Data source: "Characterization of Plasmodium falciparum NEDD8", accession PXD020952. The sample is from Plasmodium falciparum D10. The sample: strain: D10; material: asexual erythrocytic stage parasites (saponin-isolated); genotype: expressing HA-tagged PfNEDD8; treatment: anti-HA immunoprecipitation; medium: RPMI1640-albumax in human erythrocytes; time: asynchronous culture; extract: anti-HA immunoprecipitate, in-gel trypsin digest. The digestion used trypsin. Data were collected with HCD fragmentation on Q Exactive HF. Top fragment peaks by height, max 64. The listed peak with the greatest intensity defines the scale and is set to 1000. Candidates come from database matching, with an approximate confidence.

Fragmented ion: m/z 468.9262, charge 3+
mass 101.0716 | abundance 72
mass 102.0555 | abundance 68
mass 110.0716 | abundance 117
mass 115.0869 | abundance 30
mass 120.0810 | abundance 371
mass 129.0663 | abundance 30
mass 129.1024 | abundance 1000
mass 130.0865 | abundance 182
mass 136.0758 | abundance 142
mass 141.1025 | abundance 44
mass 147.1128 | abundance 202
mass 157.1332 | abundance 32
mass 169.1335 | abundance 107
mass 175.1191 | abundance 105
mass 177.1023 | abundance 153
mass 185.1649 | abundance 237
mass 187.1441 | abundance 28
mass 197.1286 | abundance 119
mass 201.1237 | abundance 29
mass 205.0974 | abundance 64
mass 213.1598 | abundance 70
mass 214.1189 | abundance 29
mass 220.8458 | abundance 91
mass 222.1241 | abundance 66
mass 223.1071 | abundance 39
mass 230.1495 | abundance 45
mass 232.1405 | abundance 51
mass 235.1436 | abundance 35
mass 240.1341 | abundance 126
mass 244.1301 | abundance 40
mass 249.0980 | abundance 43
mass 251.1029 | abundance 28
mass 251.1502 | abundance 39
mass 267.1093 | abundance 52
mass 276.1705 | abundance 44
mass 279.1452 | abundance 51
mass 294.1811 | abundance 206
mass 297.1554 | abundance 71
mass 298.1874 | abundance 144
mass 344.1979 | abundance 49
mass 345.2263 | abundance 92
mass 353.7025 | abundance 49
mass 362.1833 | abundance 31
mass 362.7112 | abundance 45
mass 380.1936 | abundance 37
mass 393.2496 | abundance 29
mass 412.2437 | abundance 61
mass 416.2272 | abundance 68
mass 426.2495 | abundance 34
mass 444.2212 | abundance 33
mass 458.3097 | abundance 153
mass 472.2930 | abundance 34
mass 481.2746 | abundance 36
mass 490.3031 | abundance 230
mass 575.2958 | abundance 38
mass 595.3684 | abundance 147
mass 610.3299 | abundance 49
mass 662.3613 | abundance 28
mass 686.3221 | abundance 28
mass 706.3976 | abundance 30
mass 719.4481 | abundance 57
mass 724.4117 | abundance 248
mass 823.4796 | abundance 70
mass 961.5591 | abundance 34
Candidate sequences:
#1 (pyro)-QKGFGGQTKPVFK, probability 99%
Calculated monoisotopic mass: 1403.7561 Da; Explained intensity: 51%; Backbone bonds with an ion: 8 of 12; From protein: Large ribosomal subunit protein eL42 (RPL44, O97231); Residues: 46-58; Measured neutral mass: 1403.757 Da
Labelled peaks: 129.10 = y1-H2O | 120.08 = imm. F | 490.30 = y4 | 294.18 = y2 | 147.11 = y1 | 130.09 = y1-NH3 | 240.13 = b2 | 197.13 = y3++ | 101.07 = imm. Q | 297.16 = b3 | 416.23 = a4 | 222.12 = b2-H2O | 719.45 = y6 | 279.15 = b3-H2O | 344.20 = int. PVF | 276.17 = y2-H2O | 223.11 = b2-NH3 | 481.27 = y9++ | 472.29 = y4-H2O | 444.22 = b4 | 393.25 = y3 | 686.32 = b7